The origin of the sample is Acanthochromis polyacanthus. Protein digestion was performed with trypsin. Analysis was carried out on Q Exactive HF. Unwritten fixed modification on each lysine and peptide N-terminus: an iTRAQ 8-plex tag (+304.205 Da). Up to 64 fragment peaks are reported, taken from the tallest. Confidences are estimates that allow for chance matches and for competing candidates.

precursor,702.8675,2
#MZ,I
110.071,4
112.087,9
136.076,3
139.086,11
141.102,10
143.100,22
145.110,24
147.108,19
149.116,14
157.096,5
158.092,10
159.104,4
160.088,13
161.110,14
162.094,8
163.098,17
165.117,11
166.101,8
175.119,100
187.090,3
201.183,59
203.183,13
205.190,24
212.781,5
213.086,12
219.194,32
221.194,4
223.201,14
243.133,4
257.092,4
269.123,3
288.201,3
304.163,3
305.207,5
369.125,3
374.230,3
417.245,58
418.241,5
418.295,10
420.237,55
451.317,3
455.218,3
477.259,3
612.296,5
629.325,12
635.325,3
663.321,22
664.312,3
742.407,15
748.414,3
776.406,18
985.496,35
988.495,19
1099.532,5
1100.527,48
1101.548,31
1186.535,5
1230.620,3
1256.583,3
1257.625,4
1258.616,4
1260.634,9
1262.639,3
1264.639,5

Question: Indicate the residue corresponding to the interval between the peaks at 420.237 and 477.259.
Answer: Gap of 57.022 observed, consistent with residue mass 57.021 for glycine (G).

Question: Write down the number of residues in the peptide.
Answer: Residues: 10.

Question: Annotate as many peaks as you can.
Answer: 175.119 -> y(1); 304.163 -> y(2); 417.245 -> y(3); 629.325 -> y(5); 742.407 -> y(6); 985.496 -> y(9); 420.237 -> b(1); 477.259 -> b(2); 663.321 -> b(4); 776.406 -> b(5); 988.495 -> b(7); 1230.620 -> b(9); 158.092 -> y(1)-NH3; 612.296 -> y(5)-NH3; 635.325 -> a(4); 748.414 -> a(5); 213.086 -> internal-PD; 243.133 -> internal-EL; 112.087 -> imm R-NH3

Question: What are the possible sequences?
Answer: DGGELPDIER (confidence 99%)